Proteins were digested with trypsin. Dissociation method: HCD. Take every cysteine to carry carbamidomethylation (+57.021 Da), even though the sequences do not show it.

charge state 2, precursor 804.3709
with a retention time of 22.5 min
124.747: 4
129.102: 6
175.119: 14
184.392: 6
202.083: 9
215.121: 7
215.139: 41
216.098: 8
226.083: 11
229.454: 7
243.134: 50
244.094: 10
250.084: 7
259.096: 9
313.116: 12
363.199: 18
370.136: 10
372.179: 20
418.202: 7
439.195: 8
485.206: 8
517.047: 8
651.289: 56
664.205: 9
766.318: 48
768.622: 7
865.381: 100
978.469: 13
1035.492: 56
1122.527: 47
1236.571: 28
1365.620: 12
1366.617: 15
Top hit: LEENSGIVDCQSTR
Estimated probability: 0.99
Mods: only the fixed ones
Theoretical neutral mass: 1606.7257 Da
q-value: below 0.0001
Precursor neutral mass: 1606.727 Da
Peak assignments: y1 = 175.119, y3 = 363.199, y5 = 651.289, y6 = 766.318, y7 = 865.381, y8 = 978.469, y9 = 1035.492, y10 = 1122.527, y11 = 1236.571, y12 = 1365.620, b2 = 243.134, b3 = 372.179, a2 = 215.139, NS internal = 202.083, QS internal = 216.098, EN-H2O internal = 226.083, EN internal = 244.094, y12 M+1 = 1366.617